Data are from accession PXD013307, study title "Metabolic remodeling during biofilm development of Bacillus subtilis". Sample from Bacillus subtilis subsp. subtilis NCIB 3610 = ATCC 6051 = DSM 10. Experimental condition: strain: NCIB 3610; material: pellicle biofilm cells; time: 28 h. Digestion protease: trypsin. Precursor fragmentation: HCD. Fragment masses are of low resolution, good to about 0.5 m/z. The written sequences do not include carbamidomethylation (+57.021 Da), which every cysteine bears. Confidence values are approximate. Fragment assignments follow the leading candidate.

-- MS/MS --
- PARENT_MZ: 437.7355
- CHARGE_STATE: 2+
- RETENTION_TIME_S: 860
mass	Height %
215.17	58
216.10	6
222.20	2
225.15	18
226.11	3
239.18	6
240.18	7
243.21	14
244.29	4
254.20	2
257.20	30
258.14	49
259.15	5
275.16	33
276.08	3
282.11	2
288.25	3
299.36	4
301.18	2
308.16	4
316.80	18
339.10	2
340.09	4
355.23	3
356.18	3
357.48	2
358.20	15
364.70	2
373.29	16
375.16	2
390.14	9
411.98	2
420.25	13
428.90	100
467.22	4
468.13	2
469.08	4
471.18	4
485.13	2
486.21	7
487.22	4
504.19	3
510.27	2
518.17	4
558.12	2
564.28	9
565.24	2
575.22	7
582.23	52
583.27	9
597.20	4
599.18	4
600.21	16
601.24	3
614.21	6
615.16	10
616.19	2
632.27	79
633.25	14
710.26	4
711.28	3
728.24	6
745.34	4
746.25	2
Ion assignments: 275.16 -> y2; 390.14 -> y3; 518.17 -> y4; 575.22 -> y5; 632.27 -> y6; 316.80 -> y6 2+; 745.34 -> y7; 373.29 -> y7 2+; 600.21 -> b6; 728.24 -> b7; 257.20 -> y2-H2O; 258.14 -> y2-NH3; 614.21 -> y6-H2O; 615.16 -> y6-NH3; 225.15 -> b2-H2O; 282.11 -> b3-H2O; 339.10 -> b4-H2O; 467.22 -> b5-H2O; 582.23 -> b6-H2O; 710.26 -> b7-H2O; 215.17 -> a2; 243.21 -> b2 or b5 2+; 428.90 -> prec-H2O 2+; 601.24 -> b6 isotope; 616.19 -> y6-NH3 isotope; 633.25 -> y6 isotope; 746.25 -> y7 isotope
ID: ELGGKDQK (very strong)
Chemical formula: C36H63N11O14
Error: +1.0 ppm
Share of listed intensity explained: 78%
From protein: Phosphate-binding protein PstS (pstS, P46338)
Residues: 154-161
Taxon: Bacillus subtilis
Neutral mass: 873.456 Da
Order not fixed by the main ion series: none